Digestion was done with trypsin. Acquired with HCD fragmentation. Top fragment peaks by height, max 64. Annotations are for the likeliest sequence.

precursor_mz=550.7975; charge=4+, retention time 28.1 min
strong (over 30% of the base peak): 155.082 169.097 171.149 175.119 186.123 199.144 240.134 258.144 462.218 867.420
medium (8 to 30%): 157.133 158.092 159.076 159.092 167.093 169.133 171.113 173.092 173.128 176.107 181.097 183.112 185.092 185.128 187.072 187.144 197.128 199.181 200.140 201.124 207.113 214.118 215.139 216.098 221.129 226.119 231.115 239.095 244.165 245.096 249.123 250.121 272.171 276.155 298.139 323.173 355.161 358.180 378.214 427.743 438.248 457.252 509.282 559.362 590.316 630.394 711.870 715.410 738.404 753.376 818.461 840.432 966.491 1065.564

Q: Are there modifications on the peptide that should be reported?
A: Yes, namely oxidation on M10.

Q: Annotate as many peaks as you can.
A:
  171.149 a2
  199.144 b2
  226.119 int. GPA
  258.144 y2-H2O
  276.155 y2
  298.139 int. PAE
  323.173 int. PGPA
  355.161 int. GPAE
  358.180 int. PM[Oxidation]I
  438.248 b9^2
  462.218 y4
  590.316 y5
  711.870 y12^2
  753.376 y6
  840.432 y14^2
  867.420 y7
  966.491 y8
  1065.564 y9

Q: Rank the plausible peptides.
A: {"VVPGPAEKPM[Oxidation]IVVNYKGEEK": "99%"}